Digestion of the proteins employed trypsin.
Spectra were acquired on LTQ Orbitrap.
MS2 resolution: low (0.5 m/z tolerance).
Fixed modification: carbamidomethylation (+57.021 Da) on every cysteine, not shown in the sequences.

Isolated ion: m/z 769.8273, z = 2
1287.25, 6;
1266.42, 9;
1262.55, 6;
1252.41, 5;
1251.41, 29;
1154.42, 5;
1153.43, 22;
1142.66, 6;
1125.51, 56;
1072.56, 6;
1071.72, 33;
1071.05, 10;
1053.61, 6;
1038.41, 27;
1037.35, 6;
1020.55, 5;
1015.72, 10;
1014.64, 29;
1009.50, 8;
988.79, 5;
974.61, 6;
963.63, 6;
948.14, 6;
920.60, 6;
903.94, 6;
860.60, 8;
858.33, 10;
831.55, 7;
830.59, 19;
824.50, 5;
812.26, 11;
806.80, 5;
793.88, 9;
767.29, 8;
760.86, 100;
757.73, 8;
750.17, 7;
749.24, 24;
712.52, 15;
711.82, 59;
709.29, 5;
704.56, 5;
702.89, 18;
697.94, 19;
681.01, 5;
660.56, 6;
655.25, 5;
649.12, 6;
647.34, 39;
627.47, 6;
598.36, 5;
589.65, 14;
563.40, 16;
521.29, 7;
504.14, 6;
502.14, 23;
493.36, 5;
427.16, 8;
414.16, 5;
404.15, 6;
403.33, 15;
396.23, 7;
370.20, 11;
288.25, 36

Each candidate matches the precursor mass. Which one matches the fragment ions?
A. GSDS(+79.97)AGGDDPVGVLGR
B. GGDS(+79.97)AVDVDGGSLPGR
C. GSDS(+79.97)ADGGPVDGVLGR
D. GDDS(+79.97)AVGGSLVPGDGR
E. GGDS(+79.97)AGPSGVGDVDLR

The answer is E, GGDS(+79.97)AGPSGVGDVDLR.

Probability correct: 98%
Ions assigned:
y2	288.25
y3	403.33
y4	502.14
y8	830.59
y10	1014.64
y11	1071.72
y12	1142.66
b8	709.29
b12	1037.35
b14	1251.41
y11-H2O	1053.61
b5-H3PO4	370.20
b6-H3PO4	427.16
b10-H3PO4	767.29
b11-H3PO4	824.50
b13-H3PO4	1038.41
b14-H3PO4	1153.43
a12	1009.50
precursor-H2O^2	760.86
y8+i	831.55
y10+i	1015.72
y11+i	1072.56
b14-H3PO4+i	1154.42
b14+i	1252.41